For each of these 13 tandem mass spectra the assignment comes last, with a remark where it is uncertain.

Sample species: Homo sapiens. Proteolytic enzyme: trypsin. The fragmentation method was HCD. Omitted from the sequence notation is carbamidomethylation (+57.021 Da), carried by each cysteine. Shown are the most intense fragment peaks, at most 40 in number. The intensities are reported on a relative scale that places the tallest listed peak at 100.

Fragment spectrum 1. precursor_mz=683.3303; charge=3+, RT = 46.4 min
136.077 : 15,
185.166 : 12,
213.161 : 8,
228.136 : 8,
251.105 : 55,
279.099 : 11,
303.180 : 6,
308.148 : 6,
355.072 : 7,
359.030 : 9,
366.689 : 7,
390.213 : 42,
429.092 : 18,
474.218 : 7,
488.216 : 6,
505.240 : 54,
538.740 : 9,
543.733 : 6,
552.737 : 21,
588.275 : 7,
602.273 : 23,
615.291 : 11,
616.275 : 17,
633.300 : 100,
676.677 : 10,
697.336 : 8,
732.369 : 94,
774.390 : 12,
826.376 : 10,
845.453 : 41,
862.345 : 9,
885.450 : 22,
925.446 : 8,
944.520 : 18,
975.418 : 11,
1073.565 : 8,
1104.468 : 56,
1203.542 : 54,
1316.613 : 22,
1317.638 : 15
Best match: N(deam)YSSGTHNIEVIVQDSAGR, 0.99
Formula: C85H134N26O33
Monoisotopic mass: 2046.9607 Da
Matched intensity: 86%
Protein match: Transmembrane protein 62 (TMEM62, Q0P6H9)
Marked peaks:
303.180 → y3
390.213 → y4
505.240 → y5
633.300 → y6
732.369 → y7
366.689 → y7++
845.453 → y8
944.520 → y9
1073.565 → y10
885.450 → y17++
279.099 → b2
862.345 → b8
975.418 → b9
488.216 → b9++
1104.468 → b10
552.737 → b10++
1203.542 → b11
602.273 → b11++
1316.613 → b12
615.291 → y6-H2O
616.275 → y6-NH3
308.148 → y6-H2O++
543.733 → b10-H2O++
251.105 → a2
185.166 → internal VI-CO
213.161 → internal VI
228.136 → internal NI
136.077 → immonium Y

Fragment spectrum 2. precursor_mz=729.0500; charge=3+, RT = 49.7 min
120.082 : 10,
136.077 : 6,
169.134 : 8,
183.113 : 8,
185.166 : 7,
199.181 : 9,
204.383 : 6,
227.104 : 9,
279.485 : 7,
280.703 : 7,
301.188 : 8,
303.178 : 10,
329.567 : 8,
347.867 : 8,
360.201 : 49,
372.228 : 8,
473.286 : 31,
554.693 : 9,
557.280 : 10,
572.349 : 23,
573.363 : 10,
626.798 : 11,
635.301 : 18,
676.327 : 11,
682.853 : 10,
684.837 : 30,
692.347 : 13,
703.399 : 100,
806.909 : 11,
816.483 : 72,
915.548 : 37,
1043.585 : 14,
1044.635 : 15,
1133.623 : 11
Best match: VPEEEKDTNVQVLMVLGAGR picked at isotope +1, 0.90
Formula: C93H158N26O32S
Monoisotopic mass: 2183.1256 Da
Matched intensity: 72%
Protein match: Protein arginine N-methyltransferase 5 (PRMT5, O14744)
Marked peaks:
303.178 → y3
360.201 → y4
473.286 → y5
572.349 → y6
703.399 → y7
816.483 → y8
915.548 → y9
1043.585 → y10
635.301 → b11++
684.837 → b12++
806.909 → b14++
626.798 → b11-NH3++
676.327 → b12-NH3++
169.134 → a2
227.104 → internal PE

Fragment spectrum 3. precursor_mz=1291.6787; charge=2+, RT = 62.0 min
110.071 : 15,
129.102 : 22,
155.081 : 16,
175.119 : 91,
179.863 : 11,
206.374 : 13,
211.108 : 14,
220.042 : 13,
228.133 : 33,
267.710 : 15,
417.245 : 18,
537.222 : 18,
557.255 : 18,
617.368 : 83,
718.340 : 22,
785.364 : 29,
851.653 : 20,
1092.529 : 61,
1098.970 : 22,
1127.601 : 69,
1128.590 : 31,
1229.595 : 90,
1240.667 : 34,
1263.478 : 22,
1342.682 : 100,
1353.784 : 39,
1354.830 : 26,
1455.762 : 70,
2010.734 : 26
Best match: VQAELDETKIILHNTMESLLER, 0.90
Formula: C111H188N30O38S
Monoisotopic mass: 2581.3422 Da
Matched intensity: 72%
Protein match: Synaptobrevin homolog YKT6 (YKT6, O15498)
Marked peaks:
175.119 → y1
417.245 → y3
617.368 → y5
1092.529 → y9
1229.595 → y10
1342.682 → y11
1455.762 → y12
228.133 → b2
785.364 → b7
1127.601 → b10
1240.667 → b11
1353.784 → b12
211.108 → b2-NH3
110.071 → immonium H

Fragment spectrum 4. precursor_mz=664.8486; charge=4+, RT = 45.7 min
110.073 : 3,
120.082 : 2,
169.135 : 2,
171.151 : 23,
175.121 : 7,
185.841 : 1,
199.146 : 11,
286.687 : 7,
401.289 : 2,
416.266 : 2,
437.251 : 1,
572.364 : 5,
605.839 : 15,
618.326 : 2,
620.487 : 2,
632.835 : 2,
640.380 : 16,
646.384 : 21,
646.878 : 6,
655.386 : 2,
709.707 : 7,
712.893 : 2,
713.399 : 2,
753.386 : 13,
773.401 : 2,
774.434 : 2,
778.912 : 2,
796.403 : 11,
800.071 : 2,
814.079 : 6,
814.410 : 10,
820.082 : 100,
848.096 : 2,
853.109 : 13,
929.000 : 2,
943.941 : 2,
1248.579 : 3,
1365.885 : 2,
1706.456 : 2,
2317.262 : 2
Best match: VVAEMNRLGMMVDLSHVSDAVARR, 0.90
Formula: C110H190N36O34S3
Monoisotopic mass: 2655.3407 Da
Matched intensity: 71%
Protein match: Dipeptidase 2 (DPEP2, Q9H4A9)
Marked peaks:
175.121 → y1
572.364 → y5
286.687 → y5++
774.434 → y7
437.251 → y8++
605.839 → y11++
712.893 → y13++
929.000 → y17++
709.707 → y19+++
753.386 → y20+++
796.403 → y21+++
820.082 → y22+++
853.109 → y23+++
199.146 → b2
171.151 → a2
110.073 → immonium H
713.399 → y13++ 13C

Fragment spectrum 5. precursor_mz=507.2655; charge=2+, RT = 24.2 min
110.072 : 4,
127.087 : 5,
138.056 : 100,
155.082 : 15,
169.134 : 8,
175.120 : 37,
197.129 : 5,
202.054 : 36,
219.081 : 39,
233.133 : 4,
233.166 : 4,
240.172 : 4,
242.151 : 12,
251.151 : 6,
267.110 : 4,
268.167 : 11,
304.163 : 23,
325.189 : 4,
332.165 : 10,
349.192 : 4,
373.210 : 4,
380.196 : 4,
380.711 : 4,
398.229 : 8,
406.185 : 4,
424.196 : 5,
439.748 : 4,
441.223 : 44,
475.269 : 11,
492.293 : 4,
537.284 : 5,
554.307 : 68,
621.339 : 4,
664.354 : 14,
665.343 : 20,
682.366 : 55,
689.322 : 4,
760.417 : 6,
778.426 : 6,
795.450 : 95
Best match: AM(ox)LQLHER, 0.99
Formula: C42H72N14O13S
Monoisotopic mass: 1012.5124 Da
Matched intensity: 71%
Protein match: Integrator complex subunit 4 (INTS4, Q96HW7)
Marked peaks:
175.120 → y1
304.163 → y2
441.223 → y3
554.307 → y4
682.366 → y5
795.450 → y6
398.229 → y6++
219.081 → b2
332.165 → b3
424.196 → y3-NH3
537.284 → y4-NH3
664.354 → y5-H2O
665.343 → y5-NH3
778.426 → y6-NH3
155.082 → b2-CH4SO
268.167 → b3-CH4SO
475.269 → precursor-CH4SO++
242.151 → internal LQ
251.151 → internal LH
267.110 → internal HE
380.196 → internal LHE
492.293 → internal LQLH
110.072 → immonium H

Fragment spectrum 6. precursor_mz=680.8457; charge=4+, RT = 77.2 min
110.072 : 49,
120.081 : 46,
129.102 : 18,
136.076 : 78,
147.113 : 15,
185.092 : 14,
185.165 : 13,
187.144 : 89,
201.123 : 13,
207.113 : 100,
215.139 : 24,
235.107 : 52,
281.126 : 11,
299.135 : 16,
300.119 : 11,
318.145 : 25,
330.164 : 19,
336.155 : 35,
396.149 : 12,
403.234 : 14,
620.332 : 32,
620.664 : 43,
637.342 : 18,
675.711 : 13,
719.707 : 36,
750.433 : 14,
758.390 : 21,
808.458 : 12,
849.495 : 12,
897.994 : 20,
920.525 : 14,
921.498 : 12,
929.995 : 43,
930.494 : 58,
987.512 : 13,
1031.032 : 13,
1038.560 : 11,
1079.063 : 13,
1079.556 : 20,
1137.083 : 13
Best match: AYTIDPSNPM(ox)VLNHLANHFFFKK, 0.90
Formula: C127H186N32O33S
Monoisotopic mass: 2719.3581 Da
Matched intensity: 81%
Protein match: RNA polymerase-associated protein CTR9 homolog (CTR9, Q6PD62)
Marked peaks:
147.113 → y1
1038.560 → y8
929.995 → y15++
620.332 → y15+++
1079.063 → y18++
719.707 → y18+++
235.107 → b2
336.155 → b3
129.102 → y1-H2O
897.994 → y15-CH4SO++
318.145 → b3-H2O
207.113 → a2
185.092 → internal PS
187.144 → internal TI-CO
215.139 → internal TI
281.126 → internal PSN-H2O
299.135 → internal PSN
300.119 → internal DPS
330.164 → internal TID
110.072 → immonium H
120.081 → immonium F
136.076 → immonium Y
620.664 → y15+++ 13C
930.494 → y15++ 13C
1079.556 → y18++ 13C

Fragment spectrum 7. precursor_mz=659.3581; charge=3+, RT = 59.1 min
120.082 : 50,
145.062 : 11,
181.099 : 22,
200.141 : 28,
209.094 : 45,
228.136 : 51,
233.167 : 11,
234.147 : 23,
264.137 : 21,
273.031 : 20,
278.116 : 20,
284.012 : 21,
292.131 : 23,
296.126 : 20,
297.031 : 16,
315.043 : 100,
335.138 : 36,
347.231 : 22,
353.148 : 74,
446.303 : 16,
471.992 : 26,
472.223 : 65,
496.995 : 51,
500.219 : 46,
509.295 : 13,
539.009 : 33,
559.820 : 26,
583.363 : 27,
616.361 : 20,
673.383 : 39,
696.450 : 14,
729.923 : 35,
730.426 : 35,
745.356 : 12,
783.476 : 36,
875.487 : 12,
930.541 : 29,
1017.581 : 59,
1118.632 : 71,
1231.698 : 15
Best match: EPSGFINLTSFSLHVLSK, 0.99
Formula: C91H142N22O27
Monoisotopic mass: 1975.0415 Da
Matched intensity: 66%
Protein match: Transmembrane protein 62 (TMEM62, Q0P6H9)
Marked peaks:
234.147 → y2
347.231 → y3
446.303 → y4
583.363 → y5
696.450 → y6
783.476 → y7
930.541 → y8
1017.581 → y9
509.295 → y9++
1118.632 → y10
559.820 → y10++
1231.698 → y11
616.361 → y11++
673.383 → y12++
729.923 → y13++
875.487 → y16++
745.356 → b7
209.094 → b2-H2O
296.126 → b3-H2O
353.148 → b4-H2O
500.219 → b5-H2O
145.062 → internal SG
200.141 → internal IN-CO
228.136 → internal IN
292.131 → internal SGF
120.082 → immonium F
730.426 → y13++ 13C

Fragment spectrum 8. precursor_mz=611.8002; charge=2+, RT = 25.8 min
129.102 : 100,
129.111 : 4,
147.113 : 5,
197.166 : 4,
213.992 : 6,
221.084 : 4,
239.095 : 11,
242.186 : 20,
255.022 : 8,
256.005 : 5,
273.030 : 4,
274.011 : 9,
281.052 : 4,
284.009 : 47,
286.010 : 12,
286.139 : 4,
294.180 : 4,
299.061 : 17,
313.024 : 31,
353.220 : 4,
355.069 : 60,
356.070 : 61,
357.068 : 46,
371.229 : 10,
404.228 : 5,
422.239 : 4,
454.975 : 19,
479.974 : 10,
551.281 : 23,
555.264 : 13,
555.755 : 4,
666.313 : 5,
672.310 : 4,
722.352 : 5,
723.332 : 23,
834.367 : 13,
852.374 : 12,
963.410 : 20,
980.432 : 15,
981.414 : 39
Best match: LKEEGN(deam)EQFK, 0.99
Formula: C53H83N13O20
Monoisotopic mass: 1221.5877 Da
Matched intensity: 44%
Protein match: Tetratricopeptide repeat protein 1 (TTC1, Q99614)
Marked peaks:
147.113 → y1
294.180 → y2
422.239 → y3
551.281 → y4
666.313 → y5
723.332 → y6
852.374 → y7
981.414 → y8
555.264 → y9++
242.186 → b2
371.229 → b3
672.310 → b6
129.102 → y1-H2O
404.228 → y3-H2O
834.367 → y7-H2O
963.410 → y8-H2O
353.220 → b3-H2O

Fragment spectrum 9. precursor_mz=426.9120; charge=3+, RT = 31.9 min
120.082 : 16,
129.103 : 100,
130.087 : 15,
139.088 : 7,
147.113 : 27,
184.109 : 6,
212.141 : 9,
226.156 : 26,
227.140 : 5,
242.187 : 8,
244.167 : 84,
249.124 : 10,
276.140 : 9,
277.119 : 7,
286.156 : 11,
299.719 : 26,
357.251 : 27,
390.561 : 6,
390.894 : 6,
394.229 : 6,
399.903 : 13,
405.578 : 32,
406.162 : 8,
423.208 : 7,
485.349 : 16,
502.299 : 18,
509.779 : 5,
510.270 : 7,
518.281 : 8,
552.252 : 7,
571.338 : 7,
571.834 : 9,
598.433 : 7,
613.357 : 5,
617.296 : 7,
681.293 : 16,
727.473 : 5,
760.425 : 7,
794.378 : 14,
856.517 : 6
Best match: M(ox)KFEELKIPK, 0.99
Formula: C59H99N13O16S
Monoisotopic mass: 1277.7053 Da
Matched intensity: 85%
Protein match: Ubiquitin domain-containing protein 2 (UBTD2, Q8WUN7)
Marked peaks:
147.113 → y1
244.167 → y2
357.251 → y3
485.349 → y4
598.433 → y5
299.719 → y5++
727.473 → y6
856.517 → y7
502.299 → y8++
276.140 → b2
423.208 → b3
552.252 → b4
681.293 → b5
794.378 → b6
518.281 → b8++
129.103 → y1-H2O
130.087 → y1-NH3
226.156 → y2-H2O
227.140 → y2-NH3
212.141 → b2-CH4SO
617.296 → b5-CH4SO
405.578 → precursor-CH4SO+++
242.187 → internal LK
249.124 → internal FE-CO
277.119 → internal FE
406.162 → internal FEE
120.082 → immonium F

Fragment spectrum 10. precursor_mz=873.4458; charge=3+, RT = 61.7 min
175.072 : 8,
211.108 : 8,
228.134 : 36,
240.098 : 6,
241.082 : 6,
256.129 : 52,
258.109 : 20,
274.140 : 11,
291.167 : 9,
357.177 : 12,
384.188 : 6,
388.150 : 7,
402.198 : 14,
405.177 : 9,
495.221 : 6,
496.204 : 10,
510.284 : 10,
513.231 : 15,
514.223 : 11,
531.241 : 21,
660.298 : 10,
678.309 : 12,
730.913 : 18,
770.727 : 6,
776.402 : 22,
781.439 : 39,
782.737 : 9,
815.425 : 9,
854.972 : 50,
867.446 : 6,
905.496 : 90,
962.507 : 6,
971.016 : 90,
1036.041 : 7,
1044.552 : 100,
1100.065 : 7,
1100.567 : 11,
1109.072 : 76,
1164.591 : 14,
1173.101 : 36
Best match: SSVQEFMTFTSQLIVERSSKGTR, 0.90
Formula: C112H184N32O38S
Monoisotopic mass: 2617.3170 Da
Matched intensity: 89%
Protein match: Synaptobrevin homolog YKT6 (YKT6, O15498)
Marked peaks:
510.284 → y9++
730.913 → y13++
781.439 → y14++
854.972 → y15++
905.496 → y16++
971.016 → y17++
1044.552 → y18++
1109.072 → y19++
1173.101 → y20++
815.425 → y21+++
175.072 → b2
274.140 → b3
402.198 → b4
531.241 → b5
678.309 → b6
962.507 → y17-NH3++
1036.041 → y18-NH3++
1100.065 → y19-H2O++
1100.567 → y19-NH3++
1164.591 → y20-NH3++
256.129 → b3-H2O
384.188 → b4-H2O
513.231 → b5-H2O
660.298 → b6-H2O
867.446 → precursor-H2O+++
228.134 → internal VQ
240.098 → internal QE-H2O
258.109 → internal QE
357.177 → internal VQE
405.177 → internal QEF

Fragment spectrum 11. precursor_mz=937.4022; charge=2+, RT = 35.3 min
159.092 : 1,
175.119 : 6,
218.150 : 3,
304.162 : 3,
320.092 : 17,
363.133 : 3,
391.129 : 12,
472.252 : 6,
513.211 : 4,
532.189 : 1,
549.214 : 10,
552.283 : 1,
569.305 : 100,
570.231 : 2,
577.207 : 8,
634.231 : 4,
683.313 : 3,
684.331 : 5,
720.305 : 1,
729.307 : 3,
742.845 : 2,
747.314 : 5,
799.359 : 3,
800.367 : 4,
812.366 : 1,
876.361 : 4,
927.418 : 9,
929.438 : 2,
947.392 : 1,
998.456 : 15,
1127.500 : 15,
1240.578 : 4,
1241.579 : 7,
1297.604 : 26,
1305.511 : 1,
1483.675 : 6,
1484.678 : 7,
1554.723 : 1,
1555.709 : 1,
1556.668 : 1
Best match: GDM(ox)AWGLEAQDDPPAER, 0.99
Formula: C78H116N22O30S
Monoisotopic mass: 1872.7948 Da
Matched intensity: 92%
Protein match: Zinc finger protein 19 (ZNF19, P17023)
Marked peaks:
175.119 → y1
304.162 → y2
472.252 → y4
569.305 → y5
684.331 → y6
799.359 → y7
927.418 → y8
998.456 → y9
1127.500 → y10
1240.578 → y11
1297.604 → y12
1483.675 → y13
1554.723 → y14
320.092 → b3
391.129 → b4
577.207 → b5
634.231 → b6
747.314 → b7
876.361 → b8
947.392 → b9
1305.511 → b12
552.283 → y5-NH3
513.211 → b5-CH4SO
570.231 → b6-CH4SO
683.313 → b7-CH4SO
729.307 → b7-H2O
363.133 → a4
549.214 → a5
159.092 → immonium W
1484.678 → y13 13C

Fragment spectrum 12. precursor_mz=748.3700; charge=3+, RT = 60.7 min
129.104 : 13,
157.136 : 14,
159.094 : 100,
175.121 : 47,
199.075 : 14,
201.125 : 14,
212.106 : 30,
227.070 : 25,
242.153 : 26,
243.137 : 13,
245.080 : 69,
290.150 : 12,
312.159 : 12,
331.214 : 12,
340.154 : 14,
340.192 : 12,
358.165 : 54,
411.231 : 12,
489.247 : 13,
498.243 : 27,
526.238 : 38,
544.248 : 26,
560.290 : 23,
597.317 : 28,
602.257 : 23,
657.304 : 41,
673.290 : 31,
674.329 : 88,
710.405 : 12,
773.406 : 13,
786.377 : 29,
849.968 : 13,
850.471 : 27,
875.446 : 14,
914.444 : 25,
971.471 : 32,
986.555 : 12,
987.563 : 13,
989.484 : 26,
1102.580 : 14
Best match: MDPLEAIQ(deam)LELDTVNAQADR, 0.75; or MDPLEAIQLELDTVNAQADR picked at isotope +1, 0.10
The extra dalton could be deamidation or an isotope peak.
Protein match: Testis-specific Y-encoded-like protein 1 (TSPYL1, Q9H0U9)
Marked peaks, assuming the first:
175.121 → y1
290.150 → y2
489.247 → y4
560.290 → y5
674.329 → y6
773.406 → y7
989.484 → y9
1102.580 → y10
657.304 → b6
971.471 → y9-H2O
340.154 → internal ELD-H2O
340.192 → internal PLE
358.165 → internal ELD
411.231 → internal PLEA

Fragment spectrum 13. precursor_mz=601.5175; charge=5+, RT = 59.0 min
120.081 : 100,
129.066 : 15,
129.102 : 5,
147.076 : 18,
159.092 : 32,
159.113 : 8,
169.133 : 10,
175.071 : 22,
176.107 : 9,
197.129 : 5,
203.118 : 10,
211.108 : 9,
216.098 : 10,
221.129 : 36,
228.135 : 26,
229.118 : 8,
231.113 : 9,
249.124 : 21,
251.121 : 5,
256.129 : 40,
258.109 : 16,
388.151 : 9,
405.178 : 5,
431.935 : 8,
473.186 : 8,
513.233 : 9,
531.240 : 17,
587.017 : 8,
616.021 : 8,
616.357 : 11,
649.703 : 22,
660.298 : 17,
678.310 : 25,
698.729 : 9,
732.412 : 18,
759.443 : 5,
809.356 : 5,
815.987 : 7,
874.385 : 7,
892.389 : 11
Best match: SSVQEFMTFTSQLIVERSSKGTRASVK, 0.90
Formula: C129H215N37O43S
Monoisotopic mass: 3002.5495 Da
Matched intensity: 80%
Protein match: Synaptobrevin homolog YKT6 (YKT6, O15498)
Marked peaks:
759.443 → y14++
815.987 → y15++
587.017 → y16+++
616.021 → y17+++
649.703 → y18+++
698.729 → y19+++
732.412 → y20+++
175.071 → b2
531.240 → b5
678.310 → b6
809.356 → b7
129.102 → y1-H2O
256.129 → b3-H2O
513.233 → b5-H2O
660.298 → b6-H2O
892.389 → b8-H2O
147.076 → a2
211.108 → internal VE-H2O
216.098 → internal SQ
221.129 → internal TF-CO
228.135 → internal VQ
229.118 → internal VE
231.113 → internal TF-H2O
249.124 → internal TF
258.109 → internal QE
405.178 → internal QEF
120.081 → immonium F
616.357 → y17+++ 13C